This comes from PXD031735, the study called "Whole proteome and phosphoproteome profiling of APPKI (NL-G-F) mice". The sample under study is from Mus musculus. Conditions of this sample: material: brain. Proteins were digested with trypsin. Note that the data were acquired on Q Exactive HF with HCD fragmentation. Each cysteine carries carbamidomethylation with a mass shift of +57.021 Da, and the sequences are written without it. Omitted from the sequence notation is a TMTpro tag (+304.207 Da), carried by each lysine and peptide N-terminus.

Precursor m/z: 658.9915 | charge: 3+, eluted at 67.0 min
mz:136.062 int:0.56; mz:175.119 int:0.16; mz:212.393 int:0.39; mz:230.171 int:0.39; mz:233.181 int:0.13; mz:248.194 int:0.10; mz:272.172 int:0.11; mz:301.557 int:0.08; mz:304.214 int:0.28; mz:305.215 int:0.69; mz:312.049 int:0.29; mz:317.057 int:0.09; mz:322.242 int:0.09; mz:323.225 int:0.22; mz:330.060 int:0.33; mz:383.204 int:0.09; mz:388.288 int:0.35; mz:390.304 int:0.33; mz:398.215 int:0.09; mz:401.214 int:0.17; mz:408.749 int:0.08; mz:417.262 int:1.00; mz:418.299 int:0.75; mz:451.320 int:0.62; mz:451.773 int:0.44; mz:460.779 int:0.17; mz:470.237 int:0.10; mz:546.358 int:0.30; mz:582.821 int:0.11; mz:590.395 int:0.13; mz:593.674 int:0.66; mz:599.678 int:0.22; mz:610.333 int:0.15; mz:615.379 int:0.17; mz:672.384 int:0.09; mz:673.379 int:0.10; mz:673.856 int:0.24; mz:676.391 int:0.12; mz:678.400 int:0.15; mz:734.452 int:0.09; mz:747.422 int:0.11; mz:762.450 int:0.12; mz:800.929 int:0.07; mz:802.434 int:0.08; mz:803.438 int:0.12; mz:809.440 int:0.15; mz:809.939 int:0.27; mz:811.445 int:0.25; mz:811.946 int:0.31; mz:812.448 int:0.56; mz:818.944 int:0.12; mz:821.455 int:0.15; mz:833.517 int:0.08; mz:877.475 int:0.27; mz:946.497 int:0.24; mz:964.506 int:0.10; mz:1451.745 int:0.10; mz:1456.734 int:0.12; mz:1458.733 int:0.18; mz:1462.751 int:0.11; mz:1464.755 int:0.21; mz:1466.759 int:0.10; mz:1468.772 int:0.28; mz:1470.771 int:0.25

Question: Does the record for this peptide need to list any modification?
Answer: Yes. What should be reported: phosphorylation on S3 and phosphorylation on S6.

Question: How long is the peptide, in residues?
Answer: The peptide is 10 residues long.

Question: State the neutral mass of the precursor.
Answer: Mass (neutral) 1973.953 Da, computed as (m/z − 1.00728) × 3.

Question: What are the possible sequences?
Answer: LQS[Phospho]FDS[Phospho]PERK
Confidence: high, 99%
Alternatives: none

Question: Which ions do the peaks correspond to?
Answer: 451.320 [y1+], 304.214 [y2++], 833.517 [y4+], 417.262 [y4++], 418.299 [b1+], 546.358 [b2+], 590.395 [y2-NH3+], 408.749 [y4-NH3++], 451.773 [y5-H3PO4++], 582.821 [y7-H3PO4++], 615.379 [b3-H3PO4+], 762.450 [b4-H3PO4+], 877.475 [b5-H3PO4+], 390.304 [a1+], 383.204 [int(PER)], 305.215 [cleaved tag]

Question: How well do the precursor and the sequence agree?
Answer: The m/z calculates to 658.9909, so the error is +0.8 ppm.

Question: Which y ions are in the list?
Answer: y1, y2 and y4.